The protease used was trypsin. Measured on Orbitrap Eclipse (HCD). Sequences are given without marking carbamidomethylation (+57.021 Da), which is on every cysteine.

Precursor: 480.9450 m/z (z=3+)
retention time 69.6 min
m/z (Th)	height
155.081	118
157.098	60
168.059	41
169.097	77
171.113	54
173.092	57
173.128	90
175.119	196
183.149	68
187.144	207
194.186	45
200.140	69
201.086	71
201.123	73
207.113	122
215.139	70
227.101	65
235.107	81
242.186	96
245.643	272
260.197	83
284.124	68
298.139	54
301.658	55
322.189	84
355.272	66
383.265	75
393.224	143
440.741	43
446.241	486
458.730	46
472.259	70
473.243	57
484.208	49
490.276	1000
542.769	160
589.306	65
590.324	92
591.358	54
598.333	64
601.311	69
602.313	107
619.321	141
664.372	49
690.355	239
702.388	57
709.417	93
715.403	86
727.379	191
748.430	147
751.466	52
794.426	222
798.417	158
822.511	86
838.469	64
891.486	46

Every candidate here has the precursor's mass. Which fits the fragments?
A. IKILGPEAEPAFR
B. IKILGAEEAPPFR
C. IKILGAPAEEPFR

Candidate A: IKILGPEAEPAFR.

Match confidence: 99%
Identified fragments:
175.12,y1
322.19,y2
393.22,y3
490.28,y4
245.64,y4(2+)
619.32,y5
690.36,y6
458.73,y8(2+)
664.37,y12(2+)
242.19,b2
355.27,b3
751.47,b7
822.51,b8
601.31,y5-18
284.12,int. GPE
298.14,int. PEA